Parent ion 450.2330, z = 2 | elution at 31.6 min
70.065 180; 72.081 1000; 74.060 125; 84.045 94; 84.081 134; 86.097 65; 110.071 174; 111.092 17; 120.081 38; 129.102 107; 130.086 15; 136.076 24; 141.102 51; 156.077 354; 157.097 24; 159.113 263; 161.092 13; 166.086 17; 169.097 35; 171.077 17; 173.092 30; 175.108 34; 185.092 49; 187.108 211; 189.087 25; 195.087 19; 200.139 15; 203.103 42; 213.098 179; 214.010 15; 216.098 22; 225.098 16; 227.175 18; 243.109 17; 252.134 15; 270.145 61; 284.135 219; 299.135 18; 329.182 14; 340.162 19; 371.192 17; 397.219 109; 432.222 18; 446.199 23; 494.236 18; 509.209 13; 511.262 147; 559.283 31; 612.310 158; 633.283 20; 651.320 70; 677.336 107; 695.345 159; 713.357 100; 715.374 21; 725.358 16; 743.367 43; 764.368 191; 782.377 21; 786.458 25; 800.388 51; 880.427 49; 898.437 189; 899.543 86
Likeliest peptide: VSTTNIAGH (confidence 0.99)
Modified residues: none
Matched intensity: 68%
Bond coverage: 8 of 8
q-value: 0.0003
Source protein: Rho guanine nucleotide exchange factor 2 (ARHGEF2, Q92974)
Location: 150-158
Stretches of unproven order: none
Labelled peaks: 72.081 Imm-V; 74.060 Imm-T; 86.097 Imm-L/I; 110.071 Imm-H; 156.077 y1; 159.113 a2; 161.092 int(ST-CO); 169.097 b2-H2O; 171.077 int(ST-H2O); 175.108 int(TT-CO); 185.092 int(TT-H2O); 187.108 b2; 189.087 int(ST); 195.087 y2-H2O; 203.103 int(TT); 213.098 y2; 216.098 int(TN); 270.145 b3-H2O; 284.135 y3; 329.182 int(TNI); 371.192 b4-H2O; 397.219 y4; 494.236 y5-NH3; 511.262 y5; 612.310 y6; 695.345 y7-H2O; 713.357 y7; 782.377 y8-H2O; 800.388 y8

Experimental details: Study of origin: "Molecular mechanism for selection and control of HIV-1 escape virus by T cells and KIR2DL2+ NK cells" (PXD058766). Species in the dataset: Homo sapiens and Human immunodeficiency virus 1. Sample conditions: strain: CD4.221-C*12:02; material: B lymphoblastoid cells; treatment: HIV-1 NL4-3 PolV472A infection; genotype: virus Pol V472A mutant; time: 3 days post infection; extract: HLA class I peptides (W6/32 immunoprecipitation); fraction: even fraction pool. Protease treatment was omitted before the peptides were measured. Spectra were acquired on Q Exactive HF.